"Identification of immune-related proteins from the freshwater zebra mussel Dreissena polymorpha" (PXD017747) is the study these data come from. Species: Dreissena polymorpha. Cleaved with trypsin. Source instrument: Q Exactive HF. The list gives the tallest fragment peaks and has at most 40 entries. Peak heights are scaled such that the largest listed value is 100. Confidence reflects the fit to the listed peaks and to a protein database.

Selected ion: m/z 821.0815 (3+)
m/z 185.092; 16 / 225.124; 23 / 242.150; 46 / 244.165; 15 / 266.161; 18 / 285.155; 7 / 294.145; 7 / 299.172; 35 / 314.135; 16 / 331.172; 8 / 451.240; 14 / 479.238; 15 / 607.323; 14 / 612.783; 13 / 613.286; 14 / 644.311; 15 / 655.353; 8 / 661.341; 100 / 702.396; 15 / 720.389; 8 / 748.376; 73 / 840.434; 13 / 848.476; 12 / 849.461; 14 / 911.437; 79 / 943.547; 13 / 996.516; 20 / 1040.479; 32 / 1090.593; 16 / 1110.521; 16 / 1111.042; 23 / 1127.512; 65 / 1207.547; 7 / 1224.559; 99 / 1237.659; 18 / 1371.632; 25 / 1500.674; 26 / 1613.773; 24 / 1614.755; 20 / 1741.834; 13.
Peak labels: 294.15 = y2; 661.34 = y5; 331.17 = y5^2; 748.38 = y6; 911.44 = y7; 1040.48 = y8; 1127.51 = y9; 1224.56 = y10; 612.78 = y10^2; 1371.63 = y11; 1500.67 = y12; 1613.77 = y13; 1741.83 = y14; 242.15 = b2; 299.17 = b3; 720.39 = b7; 848.48 = b8; 1090.59 = b10; 1237.66 = b11; 644.31 = y5-17; 1207.55 = y10-17; 225.12 = b2-17; 943.55 = b9-18; 185.09 = int(PS); 266.16 = int(HK); 285.16 = int(QGV); 314.14 = int(PSE); 451.24 = int(GQHK); 613.29 = y10^2+i
Sequence: IQGVGQHKIEFPSEYSPNRFQ
Confidence: 99%
PTMs: none; Elemental formula: C111H165N31O33; Monoisotopic mass: 2460.2186 Da; Error: +1.6 ppm; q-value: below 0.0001; Protein's organism: Dreissena polymorpha; Neutral mass: 2460.223 Da; Stretches of unproven order: I1-Q2, V4-H7, P17-R19, F20-Q21